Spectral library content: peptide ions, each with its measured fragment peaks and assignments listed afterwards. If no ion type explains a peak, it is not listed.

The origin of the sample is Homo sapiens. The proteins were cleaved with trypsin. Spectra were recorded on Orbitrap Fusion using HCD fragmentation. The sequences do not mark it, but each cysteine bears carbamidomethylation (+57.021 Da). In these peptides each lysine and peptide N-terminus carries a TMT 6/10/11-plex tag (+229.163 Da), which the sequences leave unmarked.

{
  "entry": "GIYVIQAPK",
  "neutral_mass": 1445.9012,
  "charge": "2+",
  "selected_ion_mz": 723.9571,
  "mz_array": [136.075, 230.170, 242.149, 259.197, 263.138, 277.154, 287.191, 372.280, 376.275, 400.275, 473.327, 535.345, 544.365, 563.338, 634.412, 654.412, 655.398, 662.406, 672.424, 715.446, 747.500, 775.492, 785.510, 875.553, 884.579, 886.521, 903.548, 974.583, 1047.635],
  "intensity_array": [8.5, 94.0, 4.0, 5.0, 3.4, 2.9, 31.6, 29.2, 29.7, 40.8, 100.0, 12.3, 28.8, 60.7, 15.2, 3.9, 12.5, 66.3, 18.7, 3.3, 5.2, 34.9, 20.8, 7.4, 8.4, 3.1, 40.5, 22.0, 7.4],
  "ion": ["imm Y", "intact tag", "internal IQ", "a1", "internal YV", "internal IY", "b1", "a2", "y1", "b2", "y2", "a3", "y3", "b3", "a4", "y4-H2O", "y4-NH3", "b4", "y4", "p-NH3++", "a5", "b5", "y5", "a6", "y6", "b6-NH3", "b6", "b7", "y7"]
}
Estimated probability: 0.99

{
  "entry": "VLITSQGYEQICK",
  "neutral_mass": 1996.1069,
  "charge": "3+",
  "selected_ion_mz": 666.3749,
  "mz_array": [133.043, 136.075, 193.097, 216.098, 221.091, 230.170, 240.097, 258.107, 265.117, 268.657, 293.114, 301.244, 329.238, 376.275, 442.322, 527.411, 536.306, 555.406, 638.447, 649.389, 656.454, 725.472, 743.484, 760.425, 777.446, 853.530, 906.490, 928.567, 1063.638, 1091.623, 1220.670],
  "intensity_array": [5.1, 84.6, 18.7, 6.1, 8.2, 45.9, 11.2, 6.5, 4.4, 5.4, 7.3, 5.9, 19.4, 48.9, 40.8, 4.7, 100.0, 44.8, 8.9, 38.6, 28.6, 10.6, 15.1, 8.7, 17.7, 8.3, 9.4, 41.5, 4.6, 6.5, 5.6],
  "ion": ["imm C(cam)", "imm Y", "internal GY-CO", "internal SQ", "internal GY", "intact tag", "internal EQ-H2O", "internal EQ", "internal YE-CO", "y2++", "internal YE", "a1", "b1", "y1", "b2", "a3", "y2", "b3", "b4-H2O", "y3", "b4", "b5-H2O", "b5", "y4-NH3", "y4", "b6-H2O", "y5", "b7", "a8", "b8", "b9"]
}
Estimated probability: 0.99

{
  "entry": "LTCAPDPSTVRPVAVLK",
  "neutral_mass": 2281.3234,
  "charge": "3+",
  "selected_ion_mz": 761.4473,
  "mz_array": [213.087, 230.170, 262.085, 268.166, 315.259, 343.254, 376.276, 444.302, 489.358, 541.307, 555.882, 576.333, 588.431, 604.330, 647.370, 659.466, 675.366, 689.440, 689.935, 698.446, 714.383, 747.441, 755.447, 804.486, 855.585, 887.448, 970.542, 994.660, 1395.885, 1607.952],
  "intensity_array": [1.8, 37.1, 1.7, 2.3, 9.5, 14.5, 10.5, 7.3, 8.6, 5.1, 1.7, 4.0, 4.6, 10.3, 6.1, 6.3, 14.1, 4.9, 5.2, 100.0, 3.1, 2.9, 2.2, 3.1, 17.9, 53.6, 5.1, 3.8, 4.3, 1.9],
  "ion": ["internal PD", "intact tag", "internal TC", "internal PVA", "a1", "b1", "y1", "b2", "y2", "internal PSTVR", "y8++", "a3", "y3", "b3", "a4", "y4", "b4", "y11-H2O++", "y11-NH3++", "y11++", "b11++", "y12-NH3++", "p-H2O+++", "y13++", "y6", "b6", "y16++", "y7-NH3", "y11", "y13"]
}
Estimated probability: 0.99